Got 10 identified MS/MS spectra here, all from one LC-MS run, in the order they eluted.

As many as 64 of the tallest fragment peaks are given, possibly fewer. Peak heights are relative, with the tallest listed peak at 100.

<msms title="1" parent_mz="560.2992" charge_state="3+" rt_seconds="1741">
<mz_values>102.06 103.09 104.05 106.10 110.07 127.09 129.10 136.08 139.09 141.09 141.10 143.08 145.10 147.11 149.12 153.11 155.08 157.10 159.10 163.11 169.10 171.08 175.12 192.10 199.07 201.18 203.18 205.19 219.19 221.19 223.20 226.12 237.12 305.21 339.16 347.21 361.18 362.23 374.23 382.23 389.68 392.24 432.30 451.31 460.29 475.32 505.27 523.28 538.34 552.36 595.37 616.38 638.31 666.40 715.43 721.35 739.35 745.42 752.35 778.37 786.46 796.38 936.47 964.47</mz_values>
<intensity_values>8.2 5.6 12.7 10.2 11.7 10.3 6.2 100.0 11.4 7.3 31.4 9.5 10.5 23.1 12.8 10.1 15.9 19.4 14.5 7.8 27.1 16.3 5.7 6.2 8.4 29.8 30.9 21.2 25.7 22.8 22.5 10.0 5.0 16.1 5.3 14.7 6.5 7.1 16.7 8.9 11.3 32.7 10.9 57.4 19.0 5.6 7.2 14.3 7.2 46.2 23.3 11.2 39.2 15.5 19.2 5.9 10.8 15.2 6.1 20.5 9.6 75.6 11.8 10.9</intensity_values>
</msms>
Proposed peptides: {"[iTRAQ8plex]-SMDTGPAYTK[iTRAQ8plex]": "confident, 99%"}
Ion assignments:
104.05	M immonium
127.09	int GP-CO
136.08	Y immonium
155.08	int GP
169.10	int PA
226.12	int GPA
305.21	tag ion
392.24	b1
451.31	y1
505.27	b2-H2O
523.28	b2
552.36	y2
638.31	b3
715.43	y3
721.35	b4-H2O
739.35	b4
778.37	b5-H2O
786.46	y4
796.38	b5
936.47	a7
964.47	b7

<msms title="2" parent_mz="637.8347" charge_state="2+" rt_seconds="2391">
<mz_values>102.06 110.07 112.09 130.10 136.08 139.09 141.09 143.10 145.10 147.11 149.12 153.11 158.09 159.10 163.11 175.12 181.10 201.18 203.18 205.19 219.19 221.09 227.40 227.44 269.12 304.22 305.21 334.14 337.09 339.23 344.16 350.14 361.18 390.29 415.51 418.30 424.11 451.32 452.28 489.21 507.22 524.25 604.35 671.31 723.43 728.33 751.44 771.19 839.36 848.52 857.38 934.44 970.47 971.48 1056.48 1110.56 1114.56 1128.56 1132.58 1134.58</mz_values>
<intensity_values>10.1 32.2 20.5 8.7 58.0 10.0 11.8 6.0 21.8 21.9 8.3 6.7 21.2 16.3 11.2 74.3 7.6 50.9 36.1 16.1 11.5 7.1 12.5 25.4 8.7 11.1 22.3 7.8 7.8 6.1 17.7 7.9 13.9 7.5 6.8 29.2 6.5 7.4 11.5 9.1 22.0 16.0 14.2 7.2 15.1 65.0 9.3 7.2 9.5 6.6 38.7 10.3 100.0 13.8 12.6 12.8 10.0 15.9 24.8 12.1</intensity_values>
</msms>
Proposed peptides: {"[iTRAQ8plex]-LEGFYGER": "confident, 99%"}
Ion assignments:
102.06	E immonium
112.09	R-NH3 immonium
136.08	Y immonium
158.09	y1-NH3
175.12	y1
305.21	tag ion
334.14	int EGF
344.16	y3-NH3
350.14	int YGE
361.18	y3
418.30	b1
507.22	y4-NH3
524.25	y4
604.35	b3
671.31	y5
728.33	y6
751.44	b4
839.36	y7-H2O
857.38	y7

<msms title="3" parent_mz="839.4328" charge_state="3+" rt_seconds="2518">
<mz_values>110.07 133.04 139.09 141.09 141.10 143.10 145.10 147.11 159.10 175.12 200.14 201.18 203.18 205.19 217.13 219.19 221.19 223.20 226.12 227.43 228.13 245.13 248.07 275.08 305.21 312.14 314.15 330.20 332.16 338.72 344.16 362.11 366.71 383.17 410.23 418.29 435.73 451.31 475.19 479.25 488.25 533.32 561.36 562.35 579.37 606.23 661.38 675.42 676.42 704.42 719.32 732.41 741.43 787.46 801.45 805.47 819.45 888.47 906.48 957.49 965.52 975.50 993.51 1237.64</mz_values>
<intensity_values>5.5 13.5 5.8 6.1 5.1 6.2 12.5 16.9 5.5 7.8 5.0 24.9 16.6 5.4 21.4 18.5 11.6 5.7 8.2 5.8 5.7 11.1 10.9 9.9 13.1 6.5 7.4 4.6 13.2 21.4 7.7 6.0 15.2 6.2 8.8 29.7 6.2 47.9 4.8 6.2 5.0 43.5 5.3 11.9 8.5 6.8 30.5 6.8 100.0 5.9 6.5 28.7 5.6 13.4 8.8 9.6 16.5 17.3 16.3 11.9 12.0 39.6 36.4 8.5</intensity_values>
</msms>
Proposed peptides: {"[iTRAQ8plex]-LDQASSSPFSC[Carbamidomethyl]NLEPQK[iTRAQ8plex]": "confident, 99%"}
Ion assignments:
133.04	C(cam) immonium
217.13	int PF-CO
226.12	int PQ
228.13	int NL
245.13	int PF
248.07	int SC[Carbamidomethyl]
305.21	tag ion
330.20	y3-NH3++
338.72	y3++
362.11	int SC[Carbamidomethyl]N
418.29	b1
451.31	y1
475.19	int SC[Carbamidomethyl]NL
533.32	b2
561.36	y2-H2O
562.35	y2-NH3
579.37	y2
606.23	int PFSC[Carbamidomethyl]N
661.38	b3
676.42	y3
704.42	a4
732.41	b4
787.46	y4-H2O
805.47	y4
819.45	b5
888.47	b6-H2O
906.48	b6
965.52	a7
975.50	b7-H2O
993.51	b7
1237.64	b9

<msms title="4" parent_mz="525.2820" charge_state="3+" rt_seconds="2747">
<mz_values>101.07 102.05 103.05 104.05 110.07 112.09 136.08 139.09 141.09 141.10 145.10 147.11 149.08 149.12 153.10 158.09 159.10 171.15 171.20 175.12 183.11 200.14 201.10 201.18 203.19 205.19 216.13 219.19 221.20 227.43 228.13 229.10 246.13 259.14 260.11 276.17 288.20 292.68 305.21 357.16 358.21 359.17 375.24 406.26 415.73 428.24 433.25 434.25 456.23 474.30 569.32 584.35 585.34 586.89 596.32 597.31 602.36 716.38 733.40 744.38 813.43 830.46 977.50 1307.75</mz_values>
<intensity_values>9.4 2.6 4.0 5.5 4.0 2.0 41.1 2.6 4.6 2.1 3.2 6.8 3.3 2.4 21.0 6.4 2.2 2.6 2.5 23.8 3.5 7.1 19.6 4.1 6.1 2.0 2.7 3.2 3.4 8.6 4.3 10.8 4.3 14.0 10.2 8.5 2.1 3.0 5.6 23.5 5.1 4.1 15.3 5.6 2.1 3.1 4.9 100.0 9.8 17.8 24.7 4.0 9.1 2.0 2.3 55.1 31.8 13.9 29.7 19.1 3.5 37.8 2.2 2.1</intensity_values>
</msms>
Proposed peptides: {"[iTRAQ8plex]-EYFPMQVVTR": "confident, 99%"}
Ion assignments:
101.07	Q immonium
102.05	E immonium
104.05	M immonium
112.09	R-NH3 immonium
136.08	Y immonium
158.09	y1-NH3
175.12	y1
200.14	int QV-CO
201.10	int PM-CO
228.13	int QV
229.10	int PM
259.14	y2-NH3
260.11	int MQ
276.17	y2
292.68	y5-H2O++
357.16	int PMQ
358.21	y3-NH3
359.17	int MQV
375.24	y3
406.26	a1
415.73	y7++
434.25	b1
456.23	int PMQV
474.30	y4
569.32	a2
584.35	y5-H2O
585.34	y5-NH3
597.31	b2
602.36	y5
716.38	a3
733.40	y6
744.38	b3
813.43	y7-NH3
830.46	y7

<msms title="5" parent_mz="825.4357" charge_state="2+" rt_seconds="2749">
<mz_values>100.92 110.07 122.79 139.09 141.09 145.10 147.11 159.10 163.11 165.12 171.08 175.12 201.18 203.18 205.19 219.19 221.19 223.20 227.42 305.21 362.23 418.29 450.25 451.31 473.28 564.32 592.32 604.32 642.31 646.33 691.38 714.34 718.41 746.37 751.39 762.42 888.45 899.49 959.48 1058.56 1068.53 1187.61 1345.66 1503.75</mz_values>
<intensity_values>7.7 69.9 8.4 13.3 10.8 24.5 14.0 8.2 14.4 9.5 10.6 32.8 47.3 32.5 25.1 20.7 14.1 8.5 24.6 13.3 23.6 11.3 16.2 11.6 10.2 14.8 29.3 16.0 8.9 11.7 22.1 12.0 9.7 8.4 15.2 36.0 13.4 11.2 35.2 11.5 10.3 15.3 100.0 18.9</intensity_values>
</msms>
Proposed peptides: {"[iTRAQ8plex]-GTEVAHFMNALR": "confident, 99%"}
Ion assignments:
110.07	H immonium
175.12	y1
362.23	b1
450.25	b6++
473.28	y4
564.32	a3
592.32	b3
604.32	y5
646.33	b9++
691.38	b4
751.39	y6
762.42	b5
888.45	y7
899.49	b6
959.48	y8
1058.56	y9
1187.61	y10
1345.66	b10-NH3

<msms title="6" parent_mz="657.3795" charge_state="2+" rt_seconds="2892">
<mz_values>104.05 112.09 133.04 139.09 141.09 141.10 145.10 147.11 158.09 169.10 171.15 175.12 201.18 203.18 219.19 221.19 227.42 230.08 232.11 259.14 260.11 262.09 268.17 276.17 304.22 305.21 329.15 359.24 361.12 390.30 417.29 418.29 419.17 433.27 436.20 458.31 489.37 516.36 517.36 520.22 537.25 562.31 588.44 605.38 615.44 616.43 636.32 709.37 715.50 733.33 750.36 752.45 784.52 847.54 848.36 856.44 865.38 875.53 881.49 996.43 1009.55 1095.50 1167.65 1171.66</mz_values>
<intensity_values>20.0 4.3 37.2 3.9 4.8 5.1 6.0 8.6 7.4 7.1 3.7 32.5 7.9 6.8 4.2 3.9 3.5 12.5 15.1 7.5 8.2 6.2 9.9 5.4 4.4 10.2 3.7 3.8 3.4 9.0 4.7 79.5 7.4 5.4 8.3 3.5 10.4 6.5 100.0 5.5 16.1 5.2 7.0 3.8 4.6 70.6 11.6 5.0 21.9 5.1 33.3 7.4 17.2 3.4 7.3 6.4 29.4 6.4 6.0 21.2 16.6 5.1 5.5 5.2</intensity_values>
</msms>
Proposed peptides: {"[iTRAQ8plex]-QEFFVALR": "fairly confident, 90%"}
Ion assignments:
112.09	R-NH3 immonium
158.09	y1-NH3
175.12	y1
359.24	y3
433.27	b1
458.31	y4
562.31	b2
605.38	y5
709.37	b3
752.45	y6
856.44	b4
881.49	y7
1009.55	b6-NH3

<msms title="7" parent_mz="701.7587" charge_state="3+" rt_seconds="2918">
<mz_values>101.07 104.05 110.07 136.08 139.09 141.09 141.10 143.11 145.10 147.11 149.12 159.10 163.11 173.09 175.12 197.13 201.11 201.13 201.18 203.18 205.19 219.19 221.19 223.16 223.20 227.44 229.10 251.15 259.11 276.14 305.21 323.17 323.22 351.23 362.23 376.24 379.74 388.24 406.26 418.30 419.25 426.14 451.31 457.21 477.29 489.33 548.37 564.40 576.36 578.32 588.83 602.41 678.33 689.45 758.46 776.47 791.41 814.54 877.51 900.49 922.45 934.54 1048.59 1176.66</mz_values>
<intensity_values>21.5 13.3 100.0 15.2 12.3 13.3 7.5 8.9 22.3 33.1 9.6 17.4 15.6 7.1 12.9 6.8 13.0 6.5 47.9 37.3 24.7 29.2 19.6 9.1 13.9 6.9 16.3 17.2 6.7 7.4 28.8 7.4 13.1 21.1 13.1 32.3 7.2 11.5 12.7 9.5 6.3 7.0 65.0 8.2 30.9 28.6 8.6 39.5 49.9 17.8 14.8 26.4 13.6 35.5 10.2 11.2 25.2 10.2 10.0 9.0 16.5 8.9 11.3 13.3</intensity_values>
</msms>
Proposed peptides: {"[iTRAQ8plex]-TAVLSTGNQLLHLK[iTRAQ8plex]": "confident, 99%"}
Ion assignments:
101.07	Q immonium
110.07	H immonium
305.21	tag ion
351.23	y3++
406.26	b1
451.31	y1
477.29	b2
548.37	a3
564.40	y2
576.36	b3
689.45	b4
758.46	b5-H2O
776.47	b5
814.54	y4
877.51	b6
934.54	b7
1048.59	b8
1176.66	b9

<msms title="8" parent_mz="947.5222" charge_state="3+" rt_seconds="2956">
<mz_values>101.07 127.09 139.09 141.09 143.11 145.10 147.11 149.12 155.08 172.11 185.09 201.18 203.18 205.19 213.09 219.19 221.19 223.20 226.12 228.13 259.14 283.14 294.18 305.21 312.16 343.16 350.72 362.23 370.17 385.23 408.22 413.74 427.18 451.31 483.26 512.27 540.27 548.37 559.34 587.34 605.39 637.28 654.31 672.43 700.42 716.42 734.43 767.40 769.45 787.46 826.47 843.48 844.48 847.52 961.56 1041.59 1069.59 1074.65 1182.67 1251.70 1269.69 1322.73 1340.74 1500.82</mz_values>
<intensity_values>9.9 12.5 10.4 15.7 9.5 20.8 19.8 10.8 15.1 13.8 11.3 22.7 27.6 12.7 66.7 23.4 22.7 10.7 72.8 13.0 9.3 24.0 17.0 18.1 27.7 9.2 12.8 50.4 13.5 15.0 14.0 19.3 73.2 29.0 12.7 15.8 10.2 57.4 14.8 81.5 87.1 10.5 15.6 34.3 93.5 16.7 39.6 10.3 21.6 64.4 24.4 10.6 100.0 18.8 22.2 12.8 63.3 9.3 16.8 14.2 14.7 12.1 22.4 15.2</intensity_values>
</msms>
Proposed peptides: {"[iTRAQ8plex]-GPQISGPQISAPDVDLNLEGPK[iTRAQ8plex]": "confident, 99%"}
Ion assignments:
101.07	Q immonium
127.09	int GP-CO
155.08	int GP
185.09	int PD-CO
213.09	int PD
226.12	int PQ
228.13	int LN
283.14	int GPQ
305.21	tag ion
312.16	int PDV
362.23	b1
370.17	int SGPQ
427.18	int PDVD
451.31	y1
483.26	int PQISG
548.37	y2
559.34	a3
587.34	b3
605.39	y3
654.31	int PDVDLN
672.43	a4
700.42	b4
716.42	y4-H2O
734.43	y4
769.45	b5-H2O
787.46	b5
826.47	b6-H2O
844.48	b6
847.52	y5
961.56	y6
1041.59	a8
1069.59	b8
1074.65	y7
1182.67	b9
1251.70	b10-H2O
1269.69	b10
1322.73	b11-H2O
1340.74	b11
1500.82	y11

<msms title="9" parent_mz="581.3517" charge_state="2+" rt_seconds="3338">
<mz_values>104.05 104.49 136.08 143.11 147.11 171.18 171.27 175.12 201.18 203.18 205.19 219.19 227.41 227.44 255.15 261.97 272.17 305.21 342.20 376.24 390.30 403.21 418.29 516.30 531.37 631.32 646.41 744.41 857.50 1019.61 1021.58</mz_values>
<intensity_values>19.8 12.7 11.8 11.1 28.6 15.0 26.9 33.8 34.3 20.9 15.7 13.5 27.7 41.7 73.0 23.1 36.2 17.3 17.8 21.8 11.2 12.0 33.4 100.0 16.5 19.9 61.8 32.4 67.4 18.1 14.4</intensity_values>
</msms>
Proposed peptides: {"[iTRAQ8plex]-LLDLMPR": "confident, 99%"}
Ion assignments:
104.05	M immonium
175.12	y1
255.15	y2-NH3
272.17	y2
342.20	int LDL
390.30	a1
403.21	y3
418.29	b1
516.30	y4
631.32	y5
646.41	b3
744.41	y6

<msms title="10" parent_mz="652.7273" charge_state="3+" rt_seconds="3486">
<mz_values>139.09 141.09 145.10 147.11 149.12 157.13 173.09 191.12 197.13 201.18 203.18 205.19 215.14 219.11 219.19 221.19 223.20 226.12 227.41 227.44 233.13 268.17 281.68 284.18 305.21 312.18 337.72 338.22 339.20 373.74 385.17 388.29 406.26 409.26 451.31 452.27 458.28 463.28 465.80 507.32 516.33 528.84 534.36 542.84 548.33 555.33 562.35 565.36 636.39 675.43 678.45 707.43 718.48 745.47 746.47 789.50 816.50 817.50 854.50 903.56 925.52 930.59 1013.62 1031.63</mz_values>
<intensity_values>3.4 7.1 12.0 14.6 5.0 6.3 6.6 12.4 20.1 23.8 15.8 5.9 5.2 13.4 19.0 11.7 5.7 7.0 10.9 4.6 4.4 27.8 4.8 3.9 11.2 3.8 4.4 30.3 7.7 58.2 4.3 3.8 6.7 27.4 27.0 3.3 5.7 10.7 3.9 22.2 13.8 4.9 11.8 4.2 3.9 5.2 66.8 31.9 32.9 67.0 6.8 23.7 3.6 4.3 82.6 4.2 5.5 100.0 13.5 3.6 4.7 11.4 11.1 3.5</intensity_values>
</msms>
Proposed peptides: {"[iTRAQ8plex]-TGVLAAITAFAANK[iTRAQ8plex]": "confident, 99%"}
Ion assignments:
173.09	int TA
191.12	int AF-CO
219.11	int AF
305.21	tag ion
406.26	b1
451.31	y1
463.28	b2
534.36	a3
548.33	y2-NH3
562.35	b3
565.36	y2
636.39	y3
675.43	b4
707.43	y4
746.47	b5
789.50	a6
817.50	b6
854.50	y5
930.59	b7
1013.62	b8-H2O
1031.63	b8

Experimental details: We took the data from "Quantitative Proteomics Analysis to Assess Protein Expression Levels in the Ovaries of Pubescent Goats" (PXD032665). Organism: Capra hircus. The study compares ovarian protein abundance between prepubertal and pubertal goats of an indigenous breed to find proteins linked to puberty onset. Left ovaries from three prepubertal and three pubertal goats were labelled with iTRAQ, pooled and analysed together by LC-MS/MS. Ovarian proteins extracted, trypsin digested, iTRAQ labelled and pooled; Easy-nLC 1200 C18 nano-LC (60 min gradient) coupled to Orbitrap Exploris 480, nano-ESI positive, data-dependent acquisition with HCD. Experimental condition: strain: Anhui white goat; material: ovary; itraq mix: prepubertal and pubertal ovaries. The enzyme used for digestion was trypsin.